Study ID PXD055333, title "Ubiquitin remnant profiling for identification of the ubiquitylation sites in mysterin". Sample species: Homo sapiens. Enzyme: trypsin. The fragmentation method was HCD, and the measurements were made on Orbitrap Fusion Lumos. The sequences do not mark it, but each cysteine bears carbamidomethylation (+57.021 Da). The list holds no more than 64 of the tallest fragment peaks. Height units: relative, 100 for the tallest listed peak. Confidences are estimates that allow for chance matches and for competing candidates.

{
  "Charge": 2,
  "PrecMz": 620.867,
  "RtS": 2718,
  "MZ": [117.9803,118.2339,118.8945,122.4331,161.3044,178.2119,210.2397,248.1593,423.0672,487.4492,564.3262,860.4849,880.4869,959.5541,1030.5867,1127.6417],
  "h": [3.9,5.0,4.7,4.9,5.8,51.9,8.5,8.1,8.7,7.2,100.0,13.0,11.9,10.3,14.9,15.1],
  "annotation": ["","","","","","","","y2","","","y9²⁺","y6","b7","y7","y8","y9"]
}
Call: IPAVK[GG]EQITK (confidence 0.98)
Formula: C55H97N15O17
Intensity explained: 63%
Bond coverage: 6 of 9
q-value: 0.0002
Protein match: Heat shock 70 kDa protein 4L (HSPA4L, O95757)
Protein positions: 347-356